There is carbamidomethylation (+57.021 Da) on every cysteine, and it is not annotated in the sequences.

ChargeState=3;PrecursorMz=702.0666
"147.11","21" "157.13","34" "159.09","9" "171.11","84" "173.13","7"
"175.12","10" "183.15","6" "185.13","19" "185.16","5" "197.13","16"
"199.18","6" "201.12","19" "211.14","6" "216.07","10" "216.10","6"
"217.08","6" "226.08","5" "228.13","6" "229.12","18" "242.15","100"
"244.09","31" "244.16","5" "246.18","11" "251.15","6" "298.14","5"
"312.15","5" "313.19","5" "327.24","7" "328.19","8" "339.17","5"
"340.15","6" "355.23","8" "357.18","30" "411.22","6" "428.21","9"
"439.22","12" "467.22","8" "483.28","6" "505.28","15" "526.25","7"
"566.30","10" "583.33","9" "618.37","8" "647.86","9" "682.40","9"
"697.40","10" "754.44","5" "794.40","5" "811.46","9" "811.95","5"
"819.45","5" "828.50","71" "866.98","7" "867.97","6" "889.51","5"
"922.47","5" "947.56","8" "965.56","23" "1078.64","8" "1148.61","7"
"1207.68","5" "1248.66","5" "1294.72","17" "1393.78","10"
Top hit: GIALQDIVSELHPLIMQVK - 0.99
Modifications: none; Molecular formula: C95H162N24O27S; Matched intensity: 78%; Source protein: Replication factor C subunit 5 (EmuJ_000570600, A0A068Y7N1); Protein positions: 259-277; Organism: Echinococcus multilocularis; Precursor neutral mass: 2103.178 Da
Labelled peaks: 242.15 = b3, 171.11 = b2, 828.50 = y7, 157.13 = int. IA-CO, 244.09 = int. QD, 357.18 = int. LQD, 965.56 = y8, 147.11 = y1, 185.13 = int. IA, 201.12 = int. DI-CO, 229.12 = int. DI, 1294.72 = y11, 505.28 = y4, 246.18 = y2, 1393.78 = y12, 697.40 = y12++, 583.33 = int. PLIMQ, 647.86 = y11++, 682.40 = int. PLIMQV, 428.21 = int. ALQD, 811.46 = y14++, 1078.64 = y9, 618.37 = y5, 467.22 = int. SELH, 355.23 = b4, 328.19 = int. DIV, 866.98 = y15-NH3++, 327.24 = a4, 216.10 = int. QD-CO, 211.14 = int. PL, 228.13 = int. QV, 217.08 = int. SE, 251.15 = int. LH, 183.15 = int. PL-CO, 1207.68 = y10, 313.19 = int. ALQ

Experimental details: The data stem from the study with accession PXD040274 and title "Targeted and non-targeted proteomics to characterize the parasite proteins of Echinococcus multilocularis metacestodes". Biological source: Echinococcus multilocularis. Proteolysis was carried out with trypsin. Acquired with HCD fragmentation.